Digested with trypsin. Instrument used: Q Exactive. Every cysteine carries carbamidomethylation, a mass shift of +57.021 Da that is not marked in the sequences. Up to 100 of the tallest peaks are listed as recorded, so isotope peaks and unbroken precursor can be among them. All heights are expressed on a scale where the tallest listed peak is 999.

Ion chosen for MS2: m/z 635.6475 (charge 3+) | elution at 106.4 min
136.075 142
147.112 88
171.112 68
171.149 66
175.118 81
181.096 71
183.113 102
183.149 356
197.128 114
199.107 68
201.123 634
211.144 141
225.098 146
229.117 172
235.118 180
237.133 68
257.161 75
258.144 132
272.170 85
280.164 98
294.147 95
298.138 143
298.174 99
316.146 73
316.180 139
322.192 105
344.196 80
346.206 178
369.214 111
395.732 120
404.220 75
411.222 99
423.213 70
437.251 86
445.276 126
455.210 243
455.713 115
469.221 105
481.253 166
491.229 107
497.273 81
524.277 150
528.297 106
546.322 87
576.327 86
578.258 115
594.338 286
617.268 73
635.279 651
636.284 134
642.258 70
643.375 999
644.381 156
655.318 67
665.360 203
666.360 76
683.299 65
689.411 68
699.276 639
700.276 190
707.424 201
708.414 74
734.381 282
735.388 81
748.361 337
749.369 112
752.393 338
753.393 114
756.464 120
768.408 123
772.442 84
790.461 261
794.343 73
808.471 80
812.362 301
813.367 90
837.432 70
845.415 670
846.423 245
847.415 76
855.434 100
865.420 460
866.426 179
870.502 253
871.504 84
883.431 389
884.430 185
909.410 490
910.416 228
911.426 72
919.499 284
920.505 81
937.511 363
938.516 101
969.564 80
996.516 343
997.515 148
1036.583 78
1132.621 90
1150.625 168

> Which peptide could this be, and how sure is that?
DLSLVHSMIPLGSCTM(+15.99)K, 99%

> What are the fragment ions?
147.112 (y1) | 201.123 (a2) | 229.117 (b2) | 258.144 (LGS internal) | 294.147 (y2) | 298.138 (b3-H2O) | 316.146 (b3) | 411.222 (b4-H2O) | 423.213 (y8-CH4SO²⁺) | 437.251 (SLVH internal) | 455.210 (y8²⁺) | 455.713 (y8²⁺ iso1) | 469.221 (HSMI internal) | 491.229 (y4-CH4SO) | 528.297 (b5) | 578.258 (y5-CH4SO) | 635.279 (y6-CH4SO) | 636.284 (y6-CH4SO iso1) | 642.258 (y5) | 665.360 (b6) | 666.360 (b6 iso1) | 699.276 (y6) | 700.276 (y6 iso1) | 734.381 (b7-H2O) | 735.388 (b7-H2O iso1) | 748.361 (y7-CH4SO) | 749.369 (y7-CH4SO iso1) | 752.393 (b7) | 753.393 (b7 iso1) | 794.343 (y7-H2O) | 812.362 (y7) | 813.367 (y7 iso1) | 845.415 (y8-CH4SO) | 846.423 (y8-CH4SO iso1) | 855.434 (a8) | 865.420 (b8-H2O) | 866.426 (b8-H2O iso1) | 883.431 (b8) | 884.430 (b8 iso1) | 909.410 (y8) | 910.416 (y8 iso1) | 911.426 (y8 iso2) | 996.516 (b9) | 997.515 (b9 iso1)
Likely interfering peptide: HPVFILTEVNLPTVAQK (3+), giving 235.118 (b2) | 346.206 (y3) | 445.276 (y4) | 481.253 (b4) | 546.322 (y5) | 594.338 (b5) | 643.375 (y6) | 707.424 (b6) | 808.471 (b7) | 870.502 (y8) | 937.511 (b8) | 969.564 (y9) | 1036.583 (b9) | 1150.625 (b10)